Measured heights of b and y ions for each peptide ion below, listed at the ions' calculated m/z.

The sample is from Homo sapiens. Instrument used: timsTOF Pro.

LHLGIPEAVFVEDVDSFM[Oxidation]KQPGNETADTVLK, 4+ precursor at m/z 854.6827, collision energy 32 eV
251.150,0.919 b2
416.240,0.875 b8 2+
421.256,0.089 b4
465.774,0.223 b9 2+
534.340,0.232 b5
539.308,0.616 b10 2+
572.796,0.786 y11 2+
575.340,0.393 y5
588.842,0.759 b11 2+
631.393,0.214 b6
646.377,0.196 y6
653.364,0.125 b12 2+
700.873,0.098 y13 2+
710.877,1.000 b13 2+
747.425,0.482 y7
760.411,0.679 b14 2+
760.435,0.527 b7
831.472,0.527 b8
847.925,0.527 y15 2+
861.441,0.411 b16 2+
876.467,0.571 y8
930.541,0.616 b9
934.975,0.688 b17 2+
948.954,0.428 y17 2+
990.510,0.223 y9
998.488,0.375 y18 2+
1047.532,0.509 y10
1077.609,0.357 b10
1120.523,0.669 y20 2+
1144.584,0.089 y11
1170.057,0.616 y21 2+
1176.678,0.312 b11
1243.591,0.473 y22 2+

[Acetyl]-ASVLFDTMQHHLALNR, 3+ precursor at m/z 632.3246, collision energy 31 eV
201.087,0.271 b2
289.162,0.229 y2
300.155,0.535 b3
402.246,0.337 y3
413.239,0.233 b4
430.746,0.287 y7 2+
473.283,0.527 y4
560.296,0.310 y9 2+
560.308,0.225 b5
586.367,0.345 y5
610.819,0.395 y10 2+
668.333,0.636 y11 2+
675.335,0.043 b6
723.426,0.395 y6
741.867,1.000 y12 2+
747.364,0.221 b13 2+
776.383,0.233 b7
798.409,0.659 y13 2+
847.943,0.310 y14 2+
860.485,0.310 y7
891.459,0.442 y15 2+
988.544,0.190 y8
1119.584,0.163 y9
1335.659,0.089 y11
1482.727,0.078 y12

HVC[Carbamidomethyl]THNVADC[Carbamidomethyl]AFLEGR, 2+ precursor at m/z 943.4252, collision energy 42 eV
237.135,1.000 b2
361.183,0.663 y3
474.267,0.630 y4
498.213,0.500 b4
635.272,0.554 b5
749.315,0.652 b6
848.383,0.663 b7
852.403,0.315 y7
919.420,0.228 b8
967.430,0.587 y8
1034.447,0.435 b9
1038.467,0.783 y9
1194.478,0.380 b10
1251.579,0.598 y11
1265.515,0.152 b11
1649.716,0.228 y14

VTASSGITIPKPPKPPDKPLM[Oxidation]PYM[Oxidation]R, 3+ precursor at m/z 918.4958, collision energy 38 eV
446.225,0.319 b5
591.786,1.000 y9 2+
616.330,0.691 b7
688.839,0.660 y11 2+
717.378,0.649 b8
830.462,0.245 b9
843.975,0.117 b17 2+
939.443,0.117 y7
962.513,0.564 y16 2+
1019.055,0.553 y17 2+
1069.579,0.766 y18 2+
1126.121,0.798 y19 2+

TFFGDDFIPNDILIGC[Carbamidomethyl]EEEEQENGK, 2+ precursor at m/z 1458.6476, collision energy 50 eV
318.177,0.125 y3
396.192,1.000 b3
447.220,0.650 y4
568.240,0.475 b5
575.278,0.488 y5
683.267,0.650 b6
704.321,0.850 y6
830.336,0.587 b7
833.364,0.938 y7
943.420,0.913 b8
962.406,0.300 y8
1091.449,0.150 y9
1154.515,0.450 b10
1308.501,0.638 y11
1382.626,0.262 b12
1421.585,0.125 y12
1608.794,0.612 b14

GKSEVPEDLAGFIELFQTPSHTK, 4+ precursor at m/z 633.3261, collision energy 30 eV
299.663,0.532 b6 2+
385.219,0.335 y3
402.198,0.165 b4
421.698,0.399 b8 2+
472.251,0.316 y4
473.243,0.253 y8 2+
478.240,0.399 b9 2+
501.267,1.000 b5
529.785,0.348 y9 2+
542.269,0.392 b11 2+
569.304,0.905 y5
594.306,0.506 y10 2+
598.320,0.139 b6
650.848,0.861 y11 2+
670.352,0.607 y6
724.383,0.304 y12 2+
727.362,0.633 b7
752.893,0.437 y13 2+
788.412,0.361 y14 2+
798.410,0.361 y7
842.389,0.633 b8
844.954,0.279 y15 2+
902.467,0.297 y16 2+
945.479,0.361 y8
955.473,0.665 b9
1026.510,0.063 b10
1058.563,0.203 y9
1083.532,0.247 b11
1187.605,0.260 y10
1230.600,0.310 b12
1504.779,0.462 y13

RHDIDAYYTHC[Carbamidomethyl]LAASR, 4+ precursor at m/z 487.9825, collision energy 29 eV
261.643,0.243 b4 2+
262.151,0.176 y2
294.167,0.183 b2
319.156,0.279 b5 2+
333.188,0.127 y3
404.225,0.111 y4
407.703,0.493 y7 2+
409.194,1.000 b3
458.227,0.324 y8 2+
517.309,0.293 y5
522.278,0.048 b4
539.759,0.226 y9 2+
568.262,0.257 b9 2+
621.290,0.219 y10 2+
637.305,0.339 b5
656.809,0.137 y11 2+
677.340,0.303 y6
708.342,0.240 b6
714.322,0.183 y12 2+
716.807,0.127 b11 2+
773.349,0.067 b12 2+
814.399,0.103 y7
828.378,0.144 y14 2+
871.406,0.161 b7
915.447,0.151 y8
1078.510,0.070 y9
1241.573,0.135 y10